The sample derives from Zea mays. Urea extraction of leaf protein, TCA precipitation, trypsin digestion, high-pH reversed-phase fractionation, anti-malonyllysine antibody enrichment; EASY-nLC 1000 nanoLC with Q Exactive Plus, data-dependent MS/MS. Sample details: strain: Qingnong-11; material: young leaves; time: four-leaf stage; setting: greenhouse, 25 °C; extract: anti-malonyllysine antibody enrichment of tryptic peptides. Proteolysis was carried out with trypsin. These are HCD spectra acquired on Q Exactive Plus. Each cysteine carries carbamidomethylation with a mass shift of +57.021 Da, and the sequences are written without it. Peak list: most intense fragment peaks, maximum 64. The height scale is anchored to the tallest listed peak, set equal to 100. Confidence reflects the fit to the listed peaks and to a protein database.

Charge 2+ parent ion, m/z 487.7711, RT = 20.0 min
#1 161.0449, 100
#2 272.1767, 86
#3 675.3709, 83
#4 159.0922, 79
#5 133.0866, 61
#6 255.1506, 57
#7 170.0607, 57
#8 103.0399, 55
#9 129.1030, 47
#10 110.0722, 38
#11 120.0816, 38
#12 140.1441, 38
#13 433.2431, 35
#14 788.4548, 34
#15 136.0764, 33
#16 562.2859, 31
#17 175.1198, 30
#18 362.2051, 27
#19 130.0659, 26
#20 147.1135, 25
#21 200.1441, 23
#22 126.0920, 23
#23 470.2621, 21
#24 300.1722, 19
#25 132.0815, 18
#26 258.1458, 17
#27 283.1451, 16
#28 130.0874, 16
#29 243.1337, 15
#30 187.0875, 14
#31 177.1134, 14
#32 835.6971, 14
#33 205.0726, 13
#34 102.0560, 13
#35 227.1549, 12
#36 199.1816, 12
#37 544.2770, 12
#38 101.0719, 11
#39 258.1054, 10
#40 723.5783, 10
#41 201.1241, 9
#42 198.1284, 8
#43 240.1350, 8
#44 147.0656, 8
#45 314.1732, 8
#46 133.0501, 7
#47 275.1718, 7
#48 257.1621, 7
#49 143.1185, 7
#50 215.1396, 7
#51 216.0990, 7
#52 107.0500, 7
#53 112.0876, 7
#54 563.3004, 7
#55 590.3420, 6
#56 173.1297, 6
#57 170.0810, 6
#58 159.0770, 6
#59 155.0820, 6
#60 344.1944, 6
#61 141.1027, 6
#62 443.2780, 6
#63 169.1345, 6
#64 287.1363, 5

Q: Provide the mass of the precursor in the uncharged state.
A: 973.528 Da; that is (m/z − 1.00728) times 2.

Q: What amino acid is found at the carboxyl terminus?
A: The residue is lysine (K).

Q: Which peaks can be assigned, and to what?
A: immonium Q = 101.0719, immonium E = 102.0560, y1-H2O = 129.1030, y1-NH3 = 130.0874, y1 = 147.1135, immonium W = 159.0922, y2-H2O = 257.1621, y2-NH3 = 258.1458, a2 = 272.1767, y2 = 275.1718, internal ASQ = 287.1363, b2 = 300.1722, internal LEA = 314.1732, y3-H2O = 344.1944, y3 = 362.2051, y4 = 433.2431, y5-H2O = 544.2770, y5 = 562.2859, y6 = 675.3709, y7 = 788.4548

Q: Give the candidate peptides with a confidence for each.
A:
1) WLLEASQK [very strong]

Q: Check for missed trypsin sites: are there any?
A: Missed cleavages: none.

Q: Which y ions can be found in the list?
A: y1, y2, y3, y4, y5, y6 and y7.

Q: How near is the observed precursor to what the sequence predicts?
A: Error in ppm: +4.5 (calculated m/z 487.7689).

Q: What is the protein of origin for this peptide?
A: Small ribosomal subunit protein uS7cz/uS7cy (rps7-A, P12339), residues 104 to 111; it is shared, with other genes numbering 3.